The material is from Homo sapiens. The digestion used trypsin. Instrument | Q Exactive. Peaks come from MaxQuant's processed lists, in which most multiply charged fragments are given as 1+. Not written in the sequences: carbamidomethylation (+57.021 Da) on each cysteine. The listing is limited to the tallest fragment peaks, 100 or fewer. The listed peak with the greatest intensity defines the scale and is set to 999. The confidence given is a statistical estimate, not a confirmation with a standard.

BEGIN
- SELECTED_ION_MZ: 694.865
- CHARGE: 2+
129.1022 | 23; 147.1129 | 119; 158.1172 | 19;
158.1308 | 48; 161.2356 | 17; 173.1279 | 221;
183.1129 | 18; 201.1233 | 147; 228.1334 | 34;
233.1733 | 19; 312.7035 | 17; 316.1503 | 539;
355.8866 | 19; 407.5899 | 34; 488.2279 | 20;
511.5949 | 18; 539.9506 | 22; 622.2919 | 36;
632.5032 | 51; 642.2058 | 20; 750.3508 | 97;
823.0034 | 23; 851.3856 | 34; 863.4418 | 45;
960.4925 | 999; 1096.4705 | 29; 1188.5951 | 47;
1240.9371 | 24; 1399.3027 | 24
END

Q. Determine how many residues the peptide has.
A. It has 12 residues.

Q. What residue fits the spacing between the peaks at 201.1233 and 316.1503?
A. That is a gap of 115.0270, so it matches aspartate (D) (residue mass 115.0269).

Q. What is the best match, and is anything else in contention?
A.
1) SIDLPIQSSLCR (prob. 99%)

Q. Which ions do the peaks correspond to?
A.
173.1279: a2
183.1129: b2-18
201.1233: b2
316.1503: b3
622.2919: y5
750.3508: y6
863.4418: y7
960.4925: y8
1188.5951: y10